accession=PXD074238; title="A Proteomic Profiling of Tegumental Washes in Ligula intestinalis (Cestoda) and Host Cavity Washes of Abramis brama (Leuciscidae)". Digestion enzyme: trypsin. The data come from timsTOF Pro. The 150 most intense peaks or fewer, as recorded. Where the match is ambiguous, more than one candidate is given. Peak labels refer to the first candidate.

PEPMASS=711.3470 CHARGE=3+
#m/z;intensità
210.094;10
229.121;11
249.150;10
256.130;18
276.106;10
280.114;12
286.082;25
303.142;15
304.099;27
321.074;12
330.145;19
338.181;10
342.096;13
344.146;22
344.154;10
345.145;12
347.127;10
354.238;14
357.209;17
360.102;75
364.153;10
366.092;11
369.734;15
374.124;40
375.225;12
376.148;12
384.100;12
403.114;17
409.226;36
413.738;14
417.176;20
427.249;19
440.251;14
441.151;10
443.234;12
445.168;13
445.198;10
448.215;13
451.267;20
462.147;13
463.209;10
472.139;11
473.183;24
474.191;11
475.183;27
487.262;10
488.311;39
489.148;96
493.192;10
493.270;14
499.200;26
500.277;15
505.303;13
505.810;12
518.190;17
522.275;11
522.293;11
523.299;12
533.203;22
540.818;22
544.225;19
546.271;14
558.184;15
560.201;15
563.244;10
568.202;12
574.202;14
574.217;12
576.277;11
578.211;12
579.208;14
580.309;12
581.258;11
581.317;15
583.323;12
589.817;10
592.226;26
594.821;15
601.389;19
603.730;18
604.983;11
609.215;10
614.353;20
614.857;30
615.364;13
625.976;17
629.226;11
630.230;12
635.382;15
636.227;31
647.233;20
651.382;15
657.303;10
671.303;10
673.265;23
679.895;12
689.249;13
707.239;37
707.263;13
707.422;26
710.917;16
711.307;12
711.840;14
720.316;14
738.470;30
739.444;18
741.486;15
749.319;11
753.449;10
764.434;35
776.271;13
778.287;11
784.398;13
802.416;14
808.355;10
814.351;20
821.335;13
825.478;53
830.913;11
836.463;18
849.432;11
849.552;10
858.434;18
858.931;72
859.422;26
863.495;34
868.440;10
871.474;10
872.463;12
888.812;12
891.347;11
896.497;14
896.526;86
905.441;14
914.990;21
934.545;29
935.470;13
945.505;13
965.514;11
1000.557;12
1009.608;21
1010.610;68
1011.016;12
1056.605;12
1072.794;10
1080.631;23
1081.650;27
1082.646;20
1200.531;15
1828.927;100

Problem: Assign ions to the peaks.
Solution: 276.106: a3 | 286.082: b3-H2O | 304.099: b3 | 338.181: int(SHL) | 344.146: int(LDD) | 357.209: y3-H2O | 360.102: int(DDE) | 369.734: y6 2+ | 375.225: y3 | 417.176: b4 | 440.251: y8-NH3 2+ | 451.267: int(SHLI) | 473.183: int(LDDE) | 474.191: int(LDDE) 13C | 475.183: int(MLDD) | 488.311: y4 | 489.148: int(DDEE) | 505.303: y9 2+ | 540.818: y10 2+ | 601.389: y5 | 614.353: y11 2+ | 614.857: y11 2+ 13C | 615.364: y11 2+ 13C2 | 629.226: b6-H2O | 647.233: b6 | 776.271: b7 | 825.478: y7 | 849.432: y15-H2O 2+ | 858.434: y15 2+ | 896.526: y8 | 1009.608: y9 | 1080.631: y10 | 1828.927: y16

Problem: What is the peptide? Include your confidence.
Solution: DGMLDDEEFALASHLIEVK
Match confidence: 0.99